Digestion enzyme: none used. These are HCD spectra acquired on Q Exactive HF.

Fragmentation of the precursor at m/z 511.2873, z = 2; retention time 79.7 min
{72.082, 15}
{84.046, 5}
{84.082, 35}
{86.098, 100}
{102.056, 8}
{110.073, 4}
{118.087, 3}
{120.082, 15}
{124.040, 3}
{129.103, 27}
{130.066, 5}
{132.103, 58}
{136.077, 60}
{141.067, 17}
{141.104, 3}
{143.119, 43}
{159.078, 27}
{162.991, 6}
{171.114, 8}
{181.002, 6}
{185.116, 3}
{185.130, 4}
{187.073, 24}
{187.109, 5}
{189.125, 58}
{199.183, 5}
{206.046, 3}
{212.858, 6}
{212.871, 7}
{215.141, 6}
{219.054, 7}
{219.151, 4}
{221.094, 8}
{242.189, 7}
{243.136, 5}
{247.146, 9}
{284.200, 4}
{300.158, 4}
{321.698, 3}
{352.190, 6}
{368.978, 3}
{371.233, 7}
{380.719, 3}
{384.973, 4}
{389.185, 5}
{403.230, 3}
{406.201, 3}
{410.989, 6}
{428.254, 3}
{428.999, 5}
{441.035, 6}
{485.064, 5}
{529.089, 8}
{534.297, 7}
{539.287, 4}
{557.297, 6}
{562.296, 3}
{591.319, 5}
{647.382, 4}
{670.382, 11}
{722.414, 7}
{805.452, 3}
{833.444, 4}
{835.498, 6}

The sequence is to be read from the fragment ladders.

The precursor at m/z 511.2873, charge 2+, has a neutral mass of 1020.560 Da.

Start at 19.018 (water plus a proton) and follow the y series from the C-terminus:
y1 132.103: +113.085 = L/I
y2 189.125: +57.022 = G
y3 352.190: +163.065 = Y
y(n) 722.414: +370.224 = an unresolved gap
y(n) 835.498: +113.084 = L/I
How far from the last y ion to MH+? 186.07 = possibly W, or A + D, or E + G (order not shown)

For the b series, read from the N-terminus and start from a proton (1.007):
b(n) 187.073: +186.066 = possibly W, or A + D, or E + G (order not shown)
b(n) 300.158: +113.085 = L/I
b(n) 428.254: +128.096 = K
b(n) 557.297: +129.043 = E
b(n) 670.382: +113.085 = L/I
b(n) 833.444: +163.062 = Y
Step from the final b ion to the whole peptide (MH+ - H2O): 170.11 = possibly A + V, or G + L/I (order not shown)

Together the steps give [186.066 Da]LKELYGL, with each open stretch written as its mass. L is written for L/I.

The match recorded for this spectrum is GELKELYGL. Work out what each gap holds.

GE weighs 186.064, for the gap of 186.066.
The peptide's calculated mass is 1020.549 Da.

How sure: 0.99
Matched peaks:
y1	132.103
y2	189.125
y3	352.190
y6	722.414
y7	835.498
b2	187.073
b3	300.158
b4	428.254
b5	557.297
b6	670.382
b7	833.444
y2-18	171.114
b5-18	539.287
a2	159.078
a7	805.452
internal-EL-28	215.141
internal-YG	221.094
internal-LK	242.189
internal-EL	243.136
internal-ELK	371.233
internal-ELY	406.201
internal-KELY	534.297
imm. E-18	84.046
imm. K-17	84.082
imm. L/I	86.098
imm. E	102.056
imm. Y	136.077